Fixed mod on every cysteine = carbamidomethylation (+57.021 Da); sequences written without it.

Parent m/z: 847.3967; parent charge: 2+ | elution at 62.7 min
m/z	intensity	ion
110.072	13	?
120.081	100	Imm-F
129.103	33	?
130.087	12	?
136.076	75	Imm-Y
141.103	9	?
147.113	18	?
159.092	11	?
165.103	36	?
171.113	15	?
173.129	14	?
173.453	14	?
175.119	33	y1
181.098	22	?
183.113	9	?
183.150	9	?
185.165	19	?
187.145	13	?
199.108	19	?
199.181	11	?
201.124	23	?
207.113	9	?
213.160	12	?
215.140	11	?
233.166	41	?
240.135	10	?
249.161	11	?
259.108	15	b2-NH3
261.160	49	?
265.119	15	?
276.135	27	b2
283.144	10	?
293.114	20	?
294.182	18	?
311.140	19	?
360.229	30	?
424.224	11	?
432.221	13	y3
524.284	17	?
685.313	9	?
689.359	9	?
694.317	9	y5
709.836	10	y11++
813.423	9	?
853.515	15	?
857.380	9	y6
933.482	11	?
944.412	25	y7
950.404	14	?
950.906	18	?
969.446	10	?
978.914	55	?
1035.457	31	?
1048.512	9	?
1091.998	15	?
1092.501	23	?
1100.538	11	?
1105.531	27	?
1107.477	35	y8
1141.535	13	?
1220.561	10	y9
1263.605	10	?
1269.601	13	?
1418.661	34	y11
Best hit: FQPTIYSYFDQER
P(correct): 0.99
Modified residues: none; Error: +0.3 ppm; Intensity explained: 31%; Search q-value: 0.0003; Neutral mass: 1692.779 Da

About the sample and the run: Recorded for this sample: organism: mouse cecal microbiota; treatment: 100% U-13C glucose labelling; medium: deoxygenated M9 medium with 0.3 g/L sodium thioglycolate; setting: anaerobic incubation. The peptides come from proteins digested with trypsin. Setup: Orbitrap Fusion Lumos, HCD.